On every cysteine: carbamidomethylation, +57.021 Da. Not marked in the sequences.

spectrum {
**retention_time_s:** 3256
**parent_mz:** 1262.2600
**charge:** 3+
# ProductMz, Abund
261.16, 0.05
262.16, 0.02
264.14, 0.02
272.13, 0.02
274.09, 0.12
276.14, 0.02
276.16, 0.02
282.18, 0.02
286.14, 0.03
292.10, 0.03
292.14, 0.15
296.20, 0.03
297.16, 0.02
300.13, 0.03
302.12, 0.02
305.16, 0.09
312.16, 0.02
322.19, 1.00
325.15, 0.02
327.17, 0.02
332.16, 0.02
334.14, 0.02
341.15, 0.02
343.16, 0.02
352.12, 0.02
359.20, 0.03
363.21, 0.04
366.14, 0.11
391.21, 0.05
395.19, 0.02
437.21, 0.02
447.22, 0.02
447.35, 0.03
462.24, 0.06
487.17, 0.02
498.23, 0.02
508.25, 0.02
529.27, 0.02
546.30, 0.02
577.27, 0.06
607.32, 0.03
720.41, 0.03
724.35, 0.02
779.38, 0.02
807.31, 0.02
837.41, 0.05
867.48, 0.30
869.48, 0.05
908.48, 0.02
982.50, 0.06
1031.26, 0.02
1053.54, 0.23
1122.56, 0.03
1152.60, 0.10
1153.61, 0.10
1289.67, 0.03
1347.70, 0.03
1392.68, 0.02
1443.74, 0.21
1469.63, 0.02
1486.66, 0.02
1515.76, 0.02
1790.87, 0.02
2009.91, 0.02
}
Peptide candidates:
  NASNSCTVLSLLGAPCAFMGSMAPGHVADFLVADFR at M+1 | tentative, 40%
  NASN[Deamidated]SCTVLSLLGAPCAFMGSMAPGHVADFLVADFR | speculative, 30%
  N[Deamidated]ASNSCTVLSLLGAPCAFMGSMAPGHVADFLVADFR | speculative, 20%
Protein: Ketohexokinase (KHK, P50053); Organism: Homo sapiens
Peak assignments for the first candidate: y2 +FR at 322.19; y3 +D at 437.21; y4 +A at 508.25; y5 +V at 607.32; y6 +L at 720.41; y7 +F at 867.48; y8 +D at 982.50; y9 +A at 1053.54; y10 +V at 1152.60; y11 +H at 1289.67; y13 +PG at 1443.74; y2-NH3 at 305.16; y34-H2O++ at 1790.87; FL internal at 261.16; VAD internal at 286.14; PGH internal at 292.14; ADF internal at 334.14; PGHV internal at 391.21; ADFL internal at 447.22; PGHVA internal at 462.24; PGHVAD internal at 577.27

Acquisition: The sample derives from Homo sapiens. Experimental condition: material: urinary exosomes. These are HCD spectra.